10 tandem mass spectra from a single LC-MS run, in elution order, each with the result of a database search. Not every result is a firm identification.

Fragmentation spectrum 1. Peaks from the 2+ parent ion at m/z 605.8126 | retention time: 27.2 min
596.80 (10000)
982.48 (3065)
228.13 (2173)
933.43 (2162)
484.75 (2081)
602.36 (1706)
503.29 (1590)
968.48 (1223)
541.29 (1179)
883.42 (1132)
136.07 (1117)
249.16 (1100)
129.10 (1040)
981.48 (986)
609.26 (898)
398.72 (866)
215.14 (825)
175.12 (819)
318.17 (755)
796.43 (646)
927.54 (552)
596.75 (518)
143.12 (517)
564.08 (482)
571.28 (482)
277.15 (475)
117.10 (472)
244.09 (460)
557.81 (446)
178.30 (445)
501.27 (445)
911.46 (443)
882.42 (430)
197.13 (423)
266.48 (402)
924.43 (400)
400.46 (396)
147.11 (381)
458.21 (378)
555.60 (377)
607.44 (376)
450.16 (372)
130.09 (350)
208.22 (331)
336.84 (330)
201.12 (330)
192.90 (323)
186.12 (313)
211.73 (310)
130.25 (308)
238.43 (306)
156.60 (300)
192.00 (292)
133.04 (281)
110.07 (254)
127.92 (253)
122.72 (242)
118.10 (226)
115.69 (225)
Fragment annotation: 175.12 = y(1), 503.29 = y(4), 602.36 = y(5), 796.43 = y(6), 398.72 = y(6)++, 911.46 = y(7), 968.48 = y(8), 484.75 = y(8)++, 541.29 = y(9)++, 609.26 = b(5), 215.14 = a(2), 596.80 = parent-H2O++, 201.12 = int(VT), 228.13 = int(NL), 110.07 = imm H
Assignment: ELGDH[Carbamidomethyl]VTNLR
Assignment confidence: favoured

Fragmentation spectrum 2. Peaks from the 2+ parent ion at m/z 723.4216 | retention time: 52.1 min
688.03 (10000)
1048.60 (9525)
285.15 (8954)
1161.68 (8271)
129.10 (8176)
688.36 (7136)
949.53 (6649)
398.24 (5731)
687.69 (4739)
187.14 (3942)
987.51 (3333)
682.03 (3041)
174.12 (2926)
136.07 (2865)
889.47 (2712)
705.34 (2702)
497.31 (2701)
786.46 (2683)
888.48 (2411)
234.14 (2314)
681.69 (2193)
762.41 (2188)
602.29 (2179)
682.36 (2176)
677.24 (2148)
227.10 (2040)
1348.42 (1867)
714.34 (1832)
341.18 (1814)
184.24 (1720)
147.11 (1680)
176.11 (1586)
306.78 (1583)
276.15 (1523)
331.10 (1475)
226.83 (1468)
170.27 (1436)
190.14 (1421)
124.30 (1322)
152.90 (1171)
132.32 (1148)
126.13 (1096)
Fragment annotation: 147.11 = y(1), 234.14 = y(2), 786.46 = y(7), 949.53 = y(8), 1048.60 = y(9), 1161.68 = y(10), 285.15 = b(2), 398.24 = b(3), 497.31 = b(4), 129.10 = a(1), 136.07 = imm Y
Assignment: [Carbamidomethyl]-VQIVYKPVDLSK
Assignment confidence: favoured

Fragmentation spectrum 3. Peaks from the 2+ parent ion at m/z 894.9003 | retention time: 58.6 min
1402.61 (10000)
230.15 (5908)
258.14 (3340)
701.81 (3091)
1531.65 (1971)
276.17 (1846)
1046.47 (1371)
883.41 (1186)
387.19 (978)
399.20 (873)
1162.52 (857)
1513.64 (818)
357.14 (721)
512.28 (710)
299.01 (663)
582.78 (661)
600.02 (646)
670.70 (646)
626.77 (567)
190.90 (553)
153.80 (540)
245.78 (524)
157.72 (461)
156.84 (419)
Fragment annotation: 276.17 = y(2), 883.41 = y(7), 1046.47 = y(8), 1402.61 = y(12), 701.81 = y(12)++, 1531.65 = y(13), 258.14 = b(2), 387.19 = b(3), 1513.64 = b(13), 230.15 = a(2), 357.14 = int(PGSD)
Assignment: [Carbamidomethyl]-SIEPGSDYYELSDTR
Assignment confidence: outside chance

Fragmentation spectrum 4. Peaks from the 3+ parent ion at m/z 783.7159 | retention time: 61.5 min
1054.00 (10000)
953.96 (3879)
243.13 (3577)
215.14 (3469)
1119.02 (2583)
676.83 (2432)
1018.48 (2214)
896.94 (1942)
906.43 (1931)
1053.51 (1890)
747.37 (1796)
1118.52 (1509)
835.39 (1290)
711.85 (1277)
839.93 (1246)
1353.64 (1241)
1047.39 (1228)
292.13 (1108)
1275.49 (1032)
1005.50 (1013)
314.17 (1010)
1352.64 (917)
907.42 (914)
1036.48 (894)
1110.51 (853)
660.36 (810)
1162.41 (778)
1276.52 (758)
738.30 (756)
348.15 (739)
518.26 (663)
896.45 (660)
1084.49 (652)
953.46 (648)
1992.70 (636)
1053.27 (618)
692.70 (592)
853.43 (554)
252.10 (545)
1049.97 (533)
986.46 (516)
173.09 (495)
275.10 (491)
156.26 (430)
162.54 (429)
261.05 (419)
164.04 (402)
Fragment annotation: 660.36 = y(6), 711.85 = y(12)++, 747.37 = y(13)++, 896.94 = y(16)++, 953.96 = y(17)++, 1018.48 = y(18)++, 1054.00 = y(19)++, 1118.52 = y(20)++, 243.13 = b(2), 314.17 = b(3), 215.14 = a(2), 173.09 = int(AT), 1119.02 = y(20)++ isotope
Assignment: LEAENN[Deamidated]LAAYRQEADEATLAR
Assignment confidence: uncertain
Competing matches: LEAEN[Deamidated]NLAAYRQEADEATLAR (outside chance)

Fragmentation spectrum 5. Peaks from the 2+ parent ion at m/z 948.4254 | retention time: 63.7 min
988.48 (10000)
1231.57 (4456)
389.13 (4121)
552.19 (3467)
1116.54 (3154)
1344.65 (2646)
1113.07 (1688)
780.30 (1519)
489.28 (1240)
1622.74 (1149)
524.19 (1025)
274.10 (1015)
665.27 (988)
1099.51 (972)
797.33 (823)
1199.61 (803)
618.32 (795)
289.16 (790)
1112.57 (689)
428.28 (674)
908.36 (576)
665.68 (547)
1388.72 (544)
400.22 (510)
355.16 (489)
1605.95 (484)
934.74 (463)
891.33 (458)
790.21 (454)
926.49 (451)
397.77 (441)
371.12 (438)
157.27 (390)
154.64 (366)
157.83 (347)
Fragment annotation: 289.16 = y(2), 489.28 = y(4), 618.32 = y(5), 988.48 = y(8), 1116.54 = y(9), 1231.57 = y(10), 1344.65 = y(11), 1622.74 = y(13), 274.10 = b(2), 389.13 = b(3), 552.19 = b(4), 665.27 = b(5), 780.30 = b(6), 908.36 = b(7), 1099.51 = y(9)-NH3, 371.12 = b(3)-H2O, 891.33 = b(7)-NH3, 524.19 = a(4)
Assignment: [Carbamidomethyl]-TDDYLDQPC[Carbamidomethyl]LETVNR
Assignment confidence: uncertain
Competing matches: TD[Carbamidomethyl]DYLDQPC[Carbamidomethyl]LETVNR (outside chance)

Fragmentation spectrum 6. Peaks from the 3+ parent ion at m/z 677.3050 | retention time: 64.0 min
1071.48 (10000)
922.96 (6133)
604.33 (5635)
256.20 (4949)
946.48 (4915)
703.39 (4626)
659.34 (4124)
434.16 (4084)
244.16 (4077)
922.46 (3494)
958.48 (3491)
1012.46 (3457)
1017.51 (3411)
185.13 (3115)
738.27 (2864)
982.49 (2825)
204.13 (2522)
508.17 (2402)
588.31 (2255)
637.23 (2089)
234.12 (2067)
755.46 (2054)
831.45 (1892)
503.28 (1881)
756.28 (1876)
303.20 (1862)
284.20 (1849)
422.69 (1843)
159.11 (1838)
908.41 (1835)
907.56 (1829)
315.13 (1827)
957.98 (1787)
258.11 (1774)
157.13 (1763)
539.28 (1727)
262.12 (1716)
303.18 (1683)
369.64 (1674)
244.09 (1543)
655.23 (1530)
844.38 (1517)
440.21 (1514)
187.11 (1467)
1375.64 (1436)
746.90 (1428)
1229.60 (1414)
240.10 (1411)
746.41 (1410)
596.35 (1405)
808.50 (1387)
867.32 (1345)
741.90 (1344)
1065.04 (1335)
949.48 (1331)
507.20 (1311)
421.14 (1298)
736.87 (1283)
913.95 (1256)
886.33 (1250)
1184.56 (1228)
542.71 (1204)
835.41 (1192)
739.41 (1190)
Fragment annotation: 204.13 = y(2), 303.20 = y(3), 503.28 = y(5), 604.33 = y(6), 703.39 = y(7), 831.45 = y(8), 946.48 = y(9), 1017.51 = y(10), 421.14 = b(3), 508.17 = b(4), 655.23 = b(5), 756.28 = b(6), 187.11 = y(2)-NH3, 637.23 = b(5)-H2O, 738.27 = b(6)-H2O, 867.32 = b(7)-H2O, 315.13 = int(QAD)
Assignment: [Carbamidomethyl]-M[Oxidation]TDSFTEQADQVTAEVGK
Assignment confidence: uncertain
Competing matches: M[Oxidation]TD[Carbamidomethyl]SFTEQADQVTAEVGK (outside chance)

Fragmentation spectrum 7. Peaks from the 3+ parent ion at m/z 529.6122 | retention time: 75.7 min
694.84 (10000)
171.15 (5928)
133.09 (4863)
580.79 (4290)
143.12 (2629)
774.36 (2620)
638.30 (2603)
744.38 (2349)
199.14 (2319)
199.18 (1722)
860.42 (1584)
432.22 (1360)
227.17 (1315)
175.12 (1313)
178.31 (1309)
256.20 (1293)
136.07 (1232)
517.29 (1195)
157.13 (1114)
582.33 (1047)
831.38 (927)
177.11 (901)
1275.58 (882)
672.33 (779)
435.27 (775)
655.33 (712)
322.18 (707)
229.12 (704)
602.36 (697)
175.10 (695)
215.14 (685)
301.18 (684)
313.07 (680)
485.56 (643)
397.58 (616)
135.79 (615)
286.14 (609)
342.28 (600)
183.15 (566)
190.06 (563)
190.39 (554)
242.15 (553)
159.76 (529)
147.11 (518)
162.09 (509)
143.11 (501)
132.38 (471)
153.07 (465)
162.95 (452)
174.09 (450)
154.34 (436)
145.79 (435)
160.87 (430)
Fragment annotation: 175.12 = y(1), 322.18 = y(2), 435.27 = y(3), 582.33 = y(4), 860.42 = y(6), 580.79 = y(8)++, 1275.58 = y(9), 638.30 = y(9)++, 694.84 = y(10)++, 744.38 = y(11)++, 199.14 = b(2), 171.15 = a(2), 229.12 = int(LD), 136.07 = imm Y
Assignment: VVLDDK[Carbamidomethyl]DYFLFR
Assignment confidence: uncertain
Competing matches: VVLDD[Carbamidomethyl]KDYFLFR (outside chance)

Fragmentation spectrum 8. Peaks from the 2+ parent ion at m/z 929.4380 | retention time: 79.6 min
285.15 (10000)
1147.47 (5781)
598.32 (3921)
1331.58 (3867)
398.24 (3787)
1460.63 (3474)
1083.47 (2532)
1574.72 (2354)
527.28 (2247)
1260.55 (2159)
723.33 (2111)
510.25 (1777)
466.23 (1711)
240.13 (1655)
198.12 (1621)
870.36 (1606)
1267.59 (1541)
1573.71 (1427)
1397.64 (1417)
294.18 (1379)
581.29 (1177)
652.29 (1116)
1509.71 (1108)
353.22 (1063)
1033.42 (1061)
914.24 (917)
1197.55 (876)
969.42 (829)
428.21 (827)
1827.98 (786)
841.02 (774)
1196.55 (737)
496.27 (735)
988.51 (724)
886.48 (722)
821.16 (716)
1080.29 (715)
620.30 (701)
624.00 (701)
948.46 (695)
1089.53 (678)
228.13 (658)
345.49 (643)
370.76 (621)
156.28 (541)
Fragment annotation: 294.18 = y(2), 466.23 = y(4), 652.29 = y(6), 723.33 = y(7), 870.36 = y(8), 1033.42 = y(9), 1147.47 = y(10), 1260.55 = y(11), 1331.58 = y(12), 1460.63 = y(13), 1573.71 = y(14), 285.15 = b(2), 398.24 = b(3), 527.28 = b(4), 598.32 = b(5), 988.51 = b(8), 969.42 = y(9)-CH4SO, 1083.47 = y(10)-CH4SO, 1196.55 = y(11)-CH4SO, 1267.59 = y(12)-CH4SO, 1509.71 = y(14)-CH4SO, 510.25 = b(4)-NH3, 581.29 = b(5)-NH3, 228.13 = int(NL), 428.21 = int(NLEA), 1197.55 = y(11)-CH4SO isotope, 1574.72 = y(14) isotope
Assignment: [Carbamidomethyl]-LNLEAINYM[Oxidation]AADGDFK
Assignment confidence: favoured

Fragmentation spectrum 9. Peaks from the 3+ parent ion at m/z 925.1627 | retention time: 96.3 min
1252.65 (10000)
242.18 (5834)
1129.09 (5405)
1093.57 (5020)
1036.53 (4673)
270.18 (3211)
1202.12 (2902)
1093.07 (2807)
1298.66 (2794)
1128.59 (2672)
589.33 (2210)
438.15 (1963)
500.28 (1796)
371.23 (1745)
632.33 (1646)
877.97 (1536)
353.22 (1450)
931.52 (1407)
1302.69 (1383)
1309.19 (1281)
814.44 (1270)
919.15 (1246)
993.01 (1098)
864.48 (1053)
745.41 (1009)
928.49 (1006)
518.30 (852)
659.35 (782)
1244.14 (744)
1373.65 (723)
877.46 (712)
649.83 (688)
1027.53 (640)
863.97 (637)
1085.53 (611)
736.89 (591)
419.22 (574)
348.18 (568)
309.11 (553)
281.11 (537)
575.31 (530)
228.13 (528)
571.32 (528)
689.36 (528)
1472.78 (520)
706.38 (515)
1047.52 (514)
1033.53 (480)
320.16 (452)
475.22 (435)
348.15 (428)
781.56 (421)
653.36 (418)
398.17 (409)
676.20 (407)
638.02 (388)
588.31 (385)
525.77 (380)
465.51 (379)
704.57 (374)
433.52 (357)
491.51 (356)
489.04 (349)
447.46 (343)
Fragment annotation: 348.18 = y(4), 419.22 = y(5), 575.31 = y(7), 632.33 = y(8), 745.41 = y(9), 931.52 = y(11), 814.44 = y(17)++, 863.97 = y(18)++, 928.49 = y(19)++, 993.01 = y(20)++, 1036.53 = y(21)++, 1093.07 = y(22)++, 1202.12 = y(24)++, 1252.65 = y(25)++, 1309.19 = y(26)++, 270.18 = b(2), 371.23 = b(3), 518.30 = b(4), 589.33 = b(5), 1047.52 = b(9), 1302.69 = b(11), 1128.59 = b(21)++, 1027.53 = y(21)-H2O++, 1244.14 = y(25)-NH3++, 353.22 = b(3)-H2O, 500.28 = b(4)-H2O, 571.32 = b(5)-H2O, 242.18 = a(2), 919.15 = parent-H2O+++, 228.13 = int(IGG), 320.16 = int(TFA), 864.48 = y(18)++ isotope, 1093.57 = y(22)++ isotope, 1129.09 = b(21)++ isotope
Assignment: [Carbamidomethyl]-VLTFALSEEVRPQDTVSVIGGVAGGSK
Assignment confidence: uncertain

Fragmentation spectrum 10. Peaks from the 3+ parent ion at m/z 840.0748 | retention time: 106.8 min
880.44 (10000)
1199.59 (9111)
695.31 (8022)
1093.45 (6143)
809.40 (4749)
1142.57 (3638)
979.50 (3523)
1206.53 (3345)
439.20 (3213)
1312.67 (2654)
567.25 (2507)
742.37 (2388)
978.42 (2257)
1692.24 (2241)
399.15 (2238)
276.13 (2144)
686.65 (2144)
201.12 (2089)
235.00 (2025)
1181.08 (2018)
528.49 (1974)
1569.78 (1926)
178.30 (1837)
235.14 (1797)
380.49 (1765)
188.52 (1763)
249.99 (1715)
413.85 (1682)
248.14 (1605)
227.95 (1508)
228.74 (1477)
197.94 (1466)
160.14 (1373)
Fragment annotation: 809.40 = y(7), 880.44 = y(8), 979.50 = y(9), 1142.57 = y(10), 1199.59 = y(11), 1312.67 = y(12), 276.13 = b(2), 439.20 = b(3), 567.25 = b(4), 695.31 = b(5), 978.42 = b(8), 1093.45 = b(9), 1206.53 = b(10), 248.14 = a(2), 399.15 = int(PDAD)
Assignment: [Carbamidomethyl]-AFYQQPDADIIGYVASEEAFVK
Assignment confidence: favoured

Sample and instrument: Species of origin: Homo sapiens. The digestion used trypsin. MS2 spectra: HCD, acquired on Orbitrap Fusion Lumos.